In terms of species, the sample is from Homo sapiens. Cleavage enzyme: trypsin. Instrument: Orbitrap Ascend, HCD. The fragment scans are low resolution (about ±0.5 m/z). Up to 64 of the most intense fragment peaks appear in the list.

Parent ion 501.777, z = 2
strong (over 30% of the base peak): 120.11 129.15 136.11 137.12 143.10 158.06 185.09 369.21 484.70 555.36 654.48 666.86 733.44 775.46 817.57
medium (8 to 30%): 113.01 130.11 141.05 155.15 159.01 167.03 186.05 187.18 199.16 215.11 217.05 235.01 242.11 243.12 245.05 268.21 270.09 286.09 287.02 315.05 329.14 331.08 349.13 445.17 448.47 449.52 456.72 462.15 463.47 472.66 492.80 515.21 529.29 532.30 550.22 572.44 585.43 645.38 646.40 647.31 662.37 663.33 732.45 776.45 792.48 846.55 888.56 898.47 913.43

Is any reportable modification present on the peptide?
Yes. To be listed: a heavy SILAC label on K8.

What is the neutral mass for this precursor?
Subtract 1.00728 from the m/z and multiply the result by 2: 1001.539 Da.

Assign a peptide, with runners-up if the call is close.
NAYVWTLK(+8)
Conf.: almost certain

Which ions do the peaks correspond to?
imm Y = 136.11, y1+ = 155.15, a2+ = 158.06, y2+ = 268.21, b3-H2O+ = 331.08, b3+ = 349.13, y3+ = 369.21, prec-H2O++ = 492.80, y4+ = 555.36, y5+ = 654.48, y6+ = 817.57, y7+ = 888.56

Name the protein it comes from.
Actin-related protein 2/3 complex subunit 1B (ARPC1B, O15143), residues 75 to 82.